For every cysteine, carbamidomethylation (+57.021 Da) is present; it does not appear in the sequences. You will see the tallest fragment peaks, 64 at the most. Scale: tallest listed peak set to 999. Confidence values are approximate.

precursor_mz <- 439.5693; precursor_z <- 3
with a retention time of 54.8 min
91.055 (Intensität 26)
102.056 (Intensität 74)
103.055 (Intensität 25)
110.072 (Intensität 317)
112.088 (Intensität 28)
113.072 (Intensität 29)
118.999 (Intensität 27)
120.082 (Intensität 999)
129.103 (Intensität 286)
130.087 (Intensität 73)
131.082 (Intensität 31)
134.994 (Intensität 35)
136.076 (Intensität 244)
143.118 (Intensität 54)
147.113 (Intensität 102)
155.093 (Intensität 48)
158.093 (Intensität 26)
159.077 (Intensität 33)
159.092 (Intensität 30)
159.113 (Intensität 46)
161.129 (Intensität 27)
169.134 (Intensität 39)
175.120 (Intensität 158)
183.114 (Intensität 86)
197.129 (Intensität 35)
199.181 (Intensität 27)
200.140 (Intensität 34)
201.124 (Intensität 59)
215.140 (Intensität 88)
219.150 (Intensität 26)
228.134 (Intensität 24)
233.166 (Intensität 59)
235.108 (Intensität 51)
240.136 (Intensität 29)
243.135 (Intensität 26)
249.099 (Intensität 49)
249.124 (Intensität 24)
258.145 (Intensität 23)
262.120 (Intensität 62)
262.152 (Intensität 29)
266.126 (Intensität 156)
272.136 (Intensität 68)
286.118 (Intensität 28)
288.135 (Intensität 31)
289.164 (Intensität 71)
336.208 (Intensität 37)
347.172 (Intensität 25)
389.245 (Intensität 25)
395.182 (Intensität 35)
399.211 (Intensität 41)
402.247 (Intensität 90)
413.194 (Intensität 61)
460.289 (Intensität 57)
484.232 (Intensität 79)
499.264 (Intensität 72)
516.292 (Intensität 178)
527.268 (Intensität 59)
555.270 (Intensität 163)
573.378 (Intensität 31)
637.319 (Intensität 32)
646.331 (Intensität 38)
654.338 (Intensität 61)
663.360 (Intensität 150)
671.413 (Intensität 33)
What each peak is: 175.12 y1 +R | 289.16 y2 +N | 402.25 y3 +I | 516.29 y4 +N | 663.36 y5 +F | 266.13 b2 +HQ | 413.19 b3 +F | 484.23 b4 +A | 555.27 b5 +A | 654.34 b6 +V | 158.09 y1-NH3 | 272.14 y2-NH3 | 499.26 y4-NH3 | 646.33 y5-NH3 | 249.10 b2-NH3 | 395.18 b3-H2O | 200.14 int(NI-CO) | 228.13 int(NI) | 262.12 int(FN) | 347.17 int(QFA) | 110.07 immonium H | 112.09 immonium R-NH3 | 120.08 immonium F
Putative peptide: HQFAAVFNINR (99%)
PTMs: none; Share of listed intensity explained: 58%; Cleavages seen: 9 of 10; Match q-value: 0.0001; Measured neutral mass: 1315.686 Da; Residues the ladder does not order: H1-Q2

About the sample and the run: The study covers Candidatus Kuenenia stuttgartensis and Candidatus Brocadia sapporoensis. Conditions of this sample: material: enrichment culture biomass. Proteins were cut into peptides with trypsin. These are HCD spectra acquired on Q Exactive.